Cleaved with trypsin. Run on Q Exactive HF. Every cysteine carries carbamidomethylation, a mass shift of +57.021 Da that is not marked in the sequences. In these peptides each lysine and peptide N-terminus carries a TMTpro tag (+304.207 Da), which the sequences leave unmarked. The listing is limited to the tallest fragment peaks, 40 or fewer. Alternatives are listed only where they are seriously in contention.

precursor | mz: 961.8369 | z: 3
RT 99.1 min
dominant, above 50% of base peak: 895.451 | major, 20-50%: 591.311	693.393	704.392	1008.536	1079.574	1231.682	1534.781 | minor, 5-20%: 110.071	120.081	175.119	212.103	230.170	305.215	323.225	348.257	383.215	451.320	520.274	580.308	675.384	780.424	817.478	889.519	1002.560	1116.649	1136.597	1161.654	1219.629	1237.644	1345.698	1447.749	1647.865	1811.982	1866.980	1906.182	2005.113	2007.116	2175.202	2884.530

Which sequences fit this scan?
GMSISDLAGTLSTDDLNALIAHAHR 0.99

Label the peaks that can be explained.
ion	m/z
imm H	110.071
y1	175.119
tag ion	305.215
y3	383.215
y4	520.274
b3	580.308
y5	591.311
b4-H2O	675.384
b4	693.393
y6	704.392
b5	780.424
y7	817.478
b6	895.451
y9	1002.560
b7	1008.536
b8	1079.574
b9	1136.597
b10-H2O	1219.629
b10	1237.644
y12	1345.698

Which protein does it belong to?
MICOS complex subunit Mic60 (Immt, Q3KR86), residues 338 to 362.

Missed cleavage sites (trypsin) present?
None were missed.